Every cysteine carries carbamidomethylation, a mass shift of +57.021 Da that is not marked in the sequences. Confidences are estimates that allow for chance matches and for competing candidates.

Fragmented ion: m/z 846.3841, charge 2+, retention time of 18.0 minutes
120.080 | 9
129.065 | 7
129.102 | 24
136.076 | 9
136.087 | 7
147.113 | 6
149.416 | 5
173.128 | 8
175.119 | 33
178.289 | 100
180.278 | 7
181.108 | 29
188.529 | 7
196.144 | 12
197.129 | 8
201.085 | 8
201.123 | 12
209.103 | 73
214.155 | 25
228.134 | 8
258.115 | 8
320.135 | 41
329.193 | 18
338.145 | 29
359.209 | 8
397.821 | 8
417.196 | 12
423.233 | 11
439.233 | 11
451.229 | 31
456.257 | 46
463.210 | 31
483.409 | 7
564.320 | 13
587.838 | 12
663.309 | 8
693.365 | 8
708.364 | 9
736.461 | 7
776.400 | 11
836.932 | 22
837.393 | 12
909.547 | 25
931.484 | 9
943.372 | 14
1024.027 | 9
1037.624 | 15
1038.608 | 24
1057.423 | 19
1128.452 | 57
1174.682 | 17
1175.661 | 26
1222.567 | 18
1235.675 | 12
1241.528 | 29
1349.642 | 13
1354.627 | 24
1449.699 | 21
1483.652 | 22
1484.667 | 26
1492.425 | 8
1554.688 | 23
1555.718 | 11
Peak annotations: 175.119 y(1); 463.210 y(3); 943.372 y(7); 1057.423 y(8); 1128.452 y(9); 1241.528 y(10); 1354.627 y(11); 1483.652 y(12); 1554.688 y(13); 209.103 b(2); 338.145 b(3); 451.229 b(4); 564.320 b(5); 320.135 b(3)-H2O; 181.108 a(2); 423.233 a(4); 837.393 prec-H2O++; 201.085 internal AE; 120.080 immonium F; 1484.667 y(12) isotope
First choice: HAELIANSFMDQCR (prob. 99%)
Formula: C70H110N22O23S2
Mass error: -1.1 ppm
Intensity explained: 45%
Backbone bonds with an ion: 9 of 13
Organism: Mus musculus
Neutral mass: 1690.754 Da
Order not fixed by the main ion series: S8-D11, Q12-C13

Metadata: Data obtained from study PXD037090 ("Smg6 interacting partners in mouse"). The sample analysed here came from Mus musculus. Conditions of this sample: material: chromatoid body from testis; genotype: Smg6 germ-cell conditional knockout (Ngn3-Cre); extract: DDX4 immunoprecipitation (chromatoid body isolation). The protein sample was treated with trypsin for digestion. The instrument in this experiment was LTQ Orbitrap Elite; ions were fragmented by HCD.